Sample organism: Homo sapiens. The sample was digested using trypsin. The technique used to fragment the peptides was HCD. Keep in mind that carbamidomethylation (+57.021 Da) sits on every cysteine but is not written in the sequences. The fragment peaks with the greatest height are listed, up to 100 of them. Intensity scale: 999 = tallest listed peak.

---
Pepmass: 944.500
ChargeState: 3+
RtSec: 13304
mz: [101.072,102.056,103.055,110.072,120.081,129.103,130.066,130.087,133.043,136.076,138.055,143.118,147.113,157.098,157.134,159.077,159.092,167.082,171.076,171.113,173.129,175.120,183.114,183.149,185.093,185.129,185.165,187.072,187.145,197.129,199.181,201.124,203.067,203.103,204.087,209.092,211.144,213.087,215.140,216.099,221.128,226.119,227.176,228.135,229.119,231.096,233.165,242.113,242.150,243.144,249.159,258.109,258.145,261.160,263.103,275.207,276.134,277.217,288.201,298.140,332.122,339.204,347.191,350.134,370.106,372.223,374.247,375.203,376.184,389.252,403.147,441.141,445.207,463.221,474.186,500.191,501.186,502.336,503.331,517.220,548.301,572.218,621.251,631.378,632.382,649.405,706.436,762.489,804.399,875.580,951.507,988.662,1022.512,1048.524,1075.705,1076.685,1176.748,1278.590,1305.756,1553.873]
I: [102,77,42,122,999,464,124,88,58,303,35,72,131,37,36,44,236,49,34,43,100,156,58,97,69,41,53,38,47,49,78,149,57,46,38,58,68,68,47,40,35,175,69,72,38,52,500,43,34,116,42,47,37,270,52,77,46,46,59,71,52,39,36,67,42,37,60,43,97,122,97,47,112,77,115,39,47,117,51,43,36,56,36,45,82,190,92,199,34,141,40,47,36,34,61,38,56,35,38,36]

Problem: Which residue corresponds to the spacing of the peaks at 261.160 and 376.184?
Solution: The gap comes to 115.024. The residue that fits is aspartate (D), residue mass 115.027.

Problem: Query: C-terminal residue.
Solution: K = lysine.

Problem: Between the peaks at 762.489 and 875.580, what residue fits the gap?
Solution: Delta = 113.091; match: leucine or isoleucine (L/I) (residue mass 113.084).

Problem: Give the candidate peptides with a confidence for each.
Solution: LFDSICNNKWFTETSIILFLNKK (confident, 99%)

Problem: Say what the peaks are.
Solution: 102.06 = Imm-E, 120.08 = Imm-F, 129.10 = y_1-H2O+, 130.09 = y_1-NH3+, 133.04 = Imm-C(cam), 147.11 = y_1+, 159.09 = Imm-W, 173.13 = internal SI-CO, 183.11 = internal SI-H2O, 199.18 = internal II-CO, 201.12 = internal SI, 203.07 = internal DS, 227.18 = internal II, 228.14 = internal LN, 233.17 = a_2+, 243.14 = b_2-H2O+, 261.16 = b_2+, 263.10 = internal FD, 275.21 = y_2+, 350.13 = internal FDS, 372.22 = y_3-NH3+, 374.25 = internal ILF, 375.20 = internal FLN, 376.18 = b_3+, 389.25 = y_3+, 445.21 = b_4-H2O+, 463.22 = b_4+, 502.34 = y_4+, 517.22 = internal CNNK, 632.38 = y_5-NH3+, 649.41 = y_5+, 762.49 = y_6+, 875.58 = y_7+, 988.66 = y_8+, 1075.71 = y_9+, 1176.75 = y_10+, 1278.59 = b_10+, 1305.76 = y_11+, 1553.87 = y_13+

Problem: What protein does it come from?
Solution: Guanine nucleotide-binding protein G(i) subunit alpha-3 (GNAI3, P08754), residues 249 to 271.

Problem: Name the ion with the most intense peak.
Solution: The peak at m/z 120.081 is the ion Imm-F, which here means the immonium ion of phenylalanine.

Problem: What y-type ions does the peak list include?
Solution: y1, y2, y3, y4, y5, y6, y7, y8, y9, y10, y11 and y13.

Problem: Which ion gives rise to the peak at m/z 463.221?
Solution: m/z 463.221 is assigned as b_4+, that is, the first 4 residues (LFDS), charge 1+.